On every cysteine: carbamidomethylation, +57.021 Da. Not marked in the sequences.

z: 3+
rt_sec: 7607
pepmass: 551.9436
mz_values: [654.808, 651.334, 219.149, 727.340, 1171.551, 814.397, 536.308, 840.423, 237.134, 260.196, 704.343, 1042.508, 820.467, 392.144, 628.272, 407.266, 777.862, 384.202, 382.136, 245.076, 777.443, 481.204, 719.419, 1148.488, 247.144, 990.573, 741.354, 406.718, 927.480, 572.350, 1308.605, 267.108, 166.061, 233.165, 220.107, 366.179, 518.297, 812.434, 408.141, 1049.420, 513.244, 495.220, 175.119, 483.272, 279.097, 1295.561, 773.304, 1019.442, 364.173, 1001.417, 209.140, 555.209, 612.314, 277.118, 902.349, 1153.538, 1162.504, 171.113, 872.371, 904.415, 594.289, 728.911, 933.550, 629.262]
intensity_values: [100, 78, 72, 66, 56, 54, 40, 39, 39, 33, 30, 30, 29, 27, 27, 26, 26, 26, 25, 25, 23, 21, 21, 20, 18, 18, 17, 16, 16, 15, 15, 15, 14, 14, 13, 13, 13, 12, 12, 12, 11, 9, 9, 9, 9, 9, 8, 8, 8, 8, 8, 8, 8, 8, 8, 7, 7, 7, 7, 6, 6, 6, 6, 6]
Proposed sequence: VFVHEDLYDEFIK - near certain
Mods: none | Monoisotopic mass: 1652.8086 Da | Error: +0.2 ppm | Explained intensity: 73% | Backbone bonds with an ion: 10 of 12 | Species: Aquifex aeolicus
Peaks accounted for: 654.808 = y(10)++, 651.334 = y(5)+, 219.149 = a(2)+, 727.340 = b(6)+, 1171.551 = y(9)+, 814.397 = y(6)+, 536.308 = y(4)+, 840.423 = b(7)+, 237.134 = int(VH), 260.196 = y(2)+, 704.343 = y(11)++, 1042.508 = y(8)+, 392.144 = int(DEF), 407.266 = y(3)+, 384.202 = int(FVH), 382.136 = int(HED), 245.076 = int(ED), 481.204 = int(VHED), 247.144 = b(2)+, 927.480 = y(7)+, 1308.605 = y(10)+, 267.108 = int(HE), 366.179 = int(VHE), 518.297 = y(4)-H2O+, 812.434 = a(7)+, 408.141 = int(YDE), 513.244 = y(8)-NH3++, 495.220 = int(HEDL), 483.272 = b(4)+, 279.097 = int(YD), 364.173 = b(6)++, 209.140 = int(VH-CO), 555.209 = int(YDEF), 612.314 = b(5)+, 277.118 = int(EF), 1153.538 = y(9)-H2O+

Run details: The sample derives from Aquifex aeolicus. Digestion of the proteins employed trypsin. Instrument and fragmentation method: Q Exactive, HCD.